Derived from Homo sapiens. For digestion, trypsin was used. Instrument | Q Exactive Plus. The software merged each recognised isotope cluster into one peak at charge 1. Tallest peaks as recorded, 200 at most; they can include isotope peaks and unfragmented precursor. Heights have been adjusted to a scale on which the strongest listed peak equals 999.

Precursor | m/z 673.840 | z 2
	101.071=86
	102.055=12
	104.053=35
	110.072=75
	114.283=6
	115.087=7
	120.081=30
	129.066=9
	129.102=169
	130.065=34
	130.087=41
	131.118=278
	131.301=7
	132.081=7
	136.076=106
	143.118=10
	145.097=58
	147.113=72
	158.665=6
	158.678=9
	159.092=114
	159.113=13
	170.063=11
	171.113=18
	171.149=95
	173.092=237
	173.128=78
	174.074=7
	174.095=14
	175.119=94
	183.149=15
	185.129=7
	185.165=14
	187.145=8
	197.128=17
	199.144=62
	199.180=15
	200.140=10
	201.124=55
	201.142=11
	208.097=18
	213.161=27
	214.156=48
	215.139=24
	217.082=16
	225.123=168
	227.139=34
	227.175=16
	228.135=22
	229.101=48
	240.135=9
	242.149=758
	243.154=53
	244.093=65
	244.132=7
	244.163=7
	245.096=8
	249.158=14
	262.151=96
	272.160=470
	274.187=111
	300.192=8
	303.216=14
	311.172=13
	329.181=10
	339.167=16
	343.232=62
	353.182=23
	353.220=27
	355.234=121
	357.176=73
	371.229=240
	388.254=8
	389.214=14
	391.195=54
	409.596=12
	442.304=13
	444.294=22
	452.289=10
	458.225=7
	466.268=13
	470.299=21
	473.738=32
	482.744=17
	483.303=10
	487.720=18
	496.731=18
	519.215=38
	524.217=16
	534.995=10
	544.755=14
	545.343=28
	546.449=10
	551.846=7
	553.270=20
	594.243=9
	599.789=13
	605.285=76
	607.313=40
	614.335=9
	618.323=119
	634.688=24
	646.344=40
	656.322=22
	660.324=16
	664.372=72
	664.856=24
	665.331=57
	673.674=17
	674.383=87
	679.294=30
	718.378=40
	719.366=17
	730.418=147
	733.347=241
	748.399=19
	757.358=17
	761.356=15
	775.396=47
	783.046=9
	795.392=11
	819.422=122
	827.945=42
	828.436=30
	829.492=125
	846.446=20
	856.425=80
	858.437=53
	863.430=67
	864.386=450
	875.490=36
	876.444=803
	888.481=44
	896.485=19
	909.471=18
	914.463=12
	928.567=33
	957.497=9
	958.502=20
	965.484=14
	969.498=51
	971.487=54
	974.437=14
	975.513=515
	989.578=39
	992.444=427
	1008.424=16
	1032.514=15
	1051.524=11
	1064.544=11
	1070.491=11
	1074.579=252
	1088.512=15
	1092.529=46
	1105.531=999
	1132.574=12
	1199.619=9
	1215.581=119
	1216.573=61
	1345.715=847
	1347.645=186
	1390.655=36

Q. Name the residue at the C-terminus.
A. Arginine, written R.

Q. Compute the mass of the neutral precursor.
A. The calculation (m/z − 1.00728) × 2 returns 1345.665 Da.

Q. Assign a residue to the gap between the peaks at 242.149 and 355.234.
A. Spacing 113.085 -> leucine or isoleucine (L/I), residue mass 113.084.

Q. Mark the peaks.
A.
y(1) +R: 175.119
y(2) +S: 262.151
y(3) +E: 391.195
y(5) +NL: 618.323
y(6) +D: 733.347
y(7) +M: 864.386
y(8) +Q: 992.444
y(8)^2+: 496.731
y(9) +L: 1105.531
y(9)^2+: 553.270
b(2) +LQ: 242.149
b(3) +L: 355.234
b(5) +QM: 614.335
y(8)-H2O: 974.437
y(8)-H2O^2+: 487.720
y(9)-NH3: 1088.512
y(9)-NH3^2+: 544.755
y(10)-H2O: 1215.581
b(2)-NH3: 225.123
b(4)-NH3: 466.268
a(2): 214.156
p-NH3^2+: 665.331
internal NLE-H2O: 339.167
internal NLE: 357.176
imm. Q: 101.071
imm. E: 102.055
imm. M: 104.053
b(2) iso1: 243.154

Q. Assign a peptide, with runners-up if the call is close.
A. LQLQMDNLESR (0.99)

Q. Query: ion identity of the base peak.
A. The peak at m/z 1105.531 is the ion y(9), which here means the last 9 residues (LQMDNLESR), charge 1+.

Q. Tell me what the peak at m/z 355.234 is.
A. The peak at m/z 355.234 comes from b(3), that is, the first 3 residues (LQL), charge 1+.

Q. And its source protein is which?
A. Plexin-A1 (PLXNA1, Q9UIW2), residues 1281 to 1291 (shared; other genes: 1).

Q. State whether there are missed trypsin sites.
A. It has none.